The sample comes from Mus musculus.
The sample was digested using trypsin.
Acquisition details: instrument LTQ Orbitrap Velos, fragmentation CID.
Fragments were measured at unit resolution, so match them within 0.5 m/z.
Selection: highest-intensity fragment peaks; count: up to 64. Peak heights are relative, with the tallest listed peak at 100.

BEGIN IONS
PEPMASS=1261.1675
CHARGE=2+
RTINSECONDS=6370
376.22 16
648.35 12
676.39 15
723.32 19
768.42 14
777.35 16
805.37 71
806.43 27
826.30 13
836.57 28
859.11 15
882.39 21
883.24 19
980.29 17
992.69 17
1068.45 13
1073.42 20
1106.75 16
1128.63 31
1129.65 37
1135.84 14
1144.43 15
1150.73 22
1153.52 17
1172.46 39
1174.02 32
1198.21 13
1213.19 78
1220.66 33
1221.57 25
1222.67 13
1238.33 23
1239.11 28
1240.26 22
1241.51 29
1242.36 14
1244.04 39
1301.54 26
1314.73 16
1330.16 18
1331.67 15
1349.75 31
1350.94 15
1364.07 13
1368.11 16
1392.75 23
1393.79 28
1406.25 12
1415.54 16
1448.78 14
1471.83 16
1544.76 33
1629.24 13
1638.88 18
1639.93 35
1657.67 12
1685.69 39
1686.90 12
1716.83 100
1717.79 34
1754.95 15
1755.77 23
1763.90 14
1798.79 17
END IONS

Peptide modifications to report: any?
Yes, this peptide has a TMT 6/10/11-plex tag on the N-terminus, N-ethylmaleimide on C3 and a TMT 6/10/11-plex tag on K18.

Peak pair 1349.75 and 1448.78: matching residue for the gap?
The distance between the peaks is 99.03, which fits the residue mass of valine (V), 99.07.

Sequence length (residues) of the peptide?
Its length is 18 residues.

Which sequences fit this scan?
(tmt)-AFC(nem)EPGNVENNGVLSFIK(tmt), 99%

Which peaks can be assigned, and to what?
y1: 376.22
y4: 723.32
y5: 836.57
y7: 992.69
y8: 1106.75
y9: 1220.66
y10: 1349.75
y11: 1448.78
y14: 1716.83
y14++: 859.11
b3: 676.39
b4: 805.37
b7: 1073.42
b8: 1172.46
b9: 1301.54
b10: 1415.54
b13: 1685.69
b14: 1798.79
y10-H2O: 1331.67
a3: 648.35
a4: 777.35
a8: 1144.43
b4 13C: 806.43
y9 13C: 1221.57
y10 13C: 1350.94
y14 13C: 1717.79

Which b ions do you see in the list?
b3, b4, b7, b8, b9, b10, b13 and b14.

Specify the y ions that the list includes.
y1, y4, y5, y7, y8, y9, y10, y11 and y14.

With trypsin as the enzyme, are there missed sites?
Zero.